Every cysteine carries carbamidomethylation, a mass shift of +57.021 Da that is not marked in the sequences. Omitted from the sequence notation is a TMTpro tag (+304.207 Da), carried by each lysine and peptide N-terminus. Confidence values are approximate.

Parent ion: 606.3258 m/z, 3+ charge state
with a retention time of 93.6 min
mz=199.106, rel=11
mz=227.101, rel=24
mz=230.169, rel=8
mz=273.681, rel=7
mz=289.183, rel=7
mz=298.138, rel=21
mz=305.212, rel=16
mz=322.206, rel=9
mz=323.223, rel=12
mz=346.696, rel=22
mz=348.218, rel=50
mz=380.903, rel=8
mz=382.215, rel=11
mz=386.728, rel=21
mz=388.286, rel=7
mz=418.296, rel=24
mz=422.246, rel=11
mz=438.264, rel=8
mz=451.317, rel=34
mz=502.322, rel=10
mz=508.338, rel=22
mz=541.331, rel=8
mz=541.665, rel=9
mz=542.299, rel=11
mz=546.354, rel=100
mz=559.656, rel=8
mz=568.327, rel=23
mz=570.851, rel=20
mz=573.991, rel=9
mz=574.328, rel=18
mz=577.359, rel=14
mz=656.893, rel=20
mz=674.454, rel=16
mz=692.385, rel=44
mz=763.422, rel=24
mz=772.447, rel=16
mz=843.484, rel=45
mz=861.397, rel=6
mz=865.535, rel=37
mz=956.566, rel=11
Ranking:
1. LQPEALADS[Phospho]GK	0.99
Calculated mass: 1815.9629 Da
Share of listed intensity explained: 58%
Observed mass: 1815.956 Da
Ions assigned: 199.11 PE-CO internal | 227.10 PE internal | 289.18 y3-H3PO4(2+) | 298.14 PEA internal | 305.21 whole tag | 346.70 y4-H3PO4(2+) | 382.22 y5-H3PO4(2+) | 418.30 b1 | 451.32 y1 | 508.34 y2 | 546.35 b2 | 577.36 y3-H3PO4 | 692.39 y4-H3PO4 | 763.42 y5-H3PO4 | 772.45 b4 | 843.48 b5 | 861.40 y5 | 956.57 b6

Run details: Recorded for this sample: fraction: 6. Digestion enzyme: trypsin. Peptide fragmentation: HCD.